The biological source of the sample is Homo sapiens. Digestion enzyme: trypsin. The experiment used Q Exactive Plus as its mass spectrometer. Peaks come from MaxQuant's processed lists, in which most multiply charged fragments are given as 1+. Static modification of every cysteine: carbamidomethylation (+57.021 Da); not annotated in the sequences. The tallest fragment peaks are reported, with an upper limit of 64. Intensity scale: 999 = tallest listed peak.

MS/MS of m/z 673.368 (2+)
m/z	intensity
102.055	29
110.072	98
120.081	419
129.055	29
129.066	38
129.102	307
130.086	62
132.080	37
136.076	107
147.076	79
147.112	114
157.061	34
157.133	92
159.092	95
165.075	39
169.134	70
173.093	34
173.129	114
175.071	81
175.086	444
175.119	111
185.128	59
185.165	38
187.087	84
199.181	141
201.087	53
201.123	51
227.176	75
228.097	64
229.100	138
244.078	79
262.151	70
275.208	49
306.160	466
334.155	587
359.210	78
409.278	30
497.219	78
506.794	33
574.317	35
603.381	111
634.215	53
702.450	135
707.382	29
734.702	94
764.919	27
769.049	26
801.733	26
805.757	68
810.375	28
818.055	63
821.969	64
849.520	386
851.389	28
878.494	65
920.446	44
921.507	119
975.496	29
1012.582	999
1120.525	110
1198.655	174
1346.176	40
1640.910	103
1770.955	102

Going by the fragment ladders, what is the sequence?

A precursor at m/z 673.368 with charge 2+ means a neutral mass of 1344.721 Da.

The y series is read from the C-terminus and starts from water plus a proton (19.018):
y1 147.112: +128.094 = K
y2 275.208: +128.096 = K
y? 603.381: +328.173 = residues left unassigned
y? 702.450: +99.069 = V
y? 849.520: +147.070 = F
y? 1012.582: +163.062 = Y
y? 1198.655: +186.073 = W
Whole peptide (MH+) minus the last y ion: 147.07 = F

b ladder (N-terminus first), start = proton (1.007):
b2 334.155: +333.148 = a gap that fits F + W (order open)
b3 497.219: +163.064 = Y

The steps fix FWYFV(328.173 Da)KK, where a mass stands for residues that they leave open.

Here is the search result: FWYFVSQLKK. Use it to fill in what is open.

Gap 328.173 -> SQL (328.175)
The whole peptide comes to 1344.723 Da, against 1344.721 measured.

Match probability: 0.99
Peaks accounted for:
1012.582 y8
334.155 b2
306.160 a2
120.081 Imm-F
849.520 y7
129.102 y1-18
1198.655 y9
702.450 y6
147.112 y1
603.381 y5
136.076 Imm-Y
159.092 Imm-W
497.219 b3
130.086 y1-17
275.208 y2
506.794 y8^2